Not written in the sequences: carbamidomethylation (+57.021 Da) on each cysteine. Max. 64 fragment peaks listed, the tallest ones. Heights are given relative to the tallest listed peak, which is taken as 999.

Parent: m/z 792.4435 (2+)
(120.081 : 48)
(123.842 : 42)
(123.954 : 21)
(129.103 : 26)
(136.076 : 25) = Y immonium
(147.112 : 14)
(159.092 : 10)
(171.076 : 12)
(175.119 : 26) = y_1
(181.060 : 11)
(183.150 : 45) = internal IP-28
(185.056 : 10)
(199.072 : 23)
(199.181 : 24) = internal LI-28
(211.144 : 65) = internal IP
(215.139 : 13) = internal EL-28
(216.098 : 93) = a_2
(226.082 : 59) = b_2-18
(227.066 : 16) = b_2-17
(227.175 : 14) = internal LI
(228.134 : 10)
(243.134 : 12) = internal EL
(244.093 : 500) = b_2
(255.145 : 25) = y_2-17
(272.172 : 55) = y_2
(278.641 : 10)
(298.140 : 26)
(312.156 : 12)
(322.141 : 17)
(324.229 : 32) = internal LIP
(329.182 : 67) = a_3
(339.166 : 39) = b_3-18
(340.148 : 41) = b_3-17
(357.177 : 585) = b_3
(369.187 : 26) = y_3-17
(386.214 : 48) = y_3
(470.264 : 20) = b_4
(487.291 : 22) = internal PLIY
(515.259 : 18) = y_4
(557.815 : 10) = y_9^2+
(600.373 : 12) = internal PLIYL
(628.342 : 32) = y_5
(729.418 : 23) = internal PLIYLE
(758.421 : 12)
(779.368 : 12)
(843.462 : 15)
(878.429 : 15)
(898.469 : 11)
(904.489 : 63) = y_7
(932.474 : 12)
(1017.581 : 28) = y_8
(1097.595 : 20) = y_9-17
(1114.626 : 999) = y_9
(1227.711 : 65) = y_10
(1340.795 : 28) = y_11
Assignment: NELIPLIYLENPR [99%]
Mods: none
Theoretical neutral mass: 1582.8719 Da
From protein: Pregnancy zone protein (PZP, P20742)
Organism: Homo sapiens
Stretches of unproven order: N1-E2, I7-Y8

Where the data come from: organism=Homo sapiens. Conditions of this sample: material: serum; clinical group: HLA-conferred type 1 diabetes risk. Protease used: trypsin. Fragmentation: HCD; instrument: Q Exactive HF.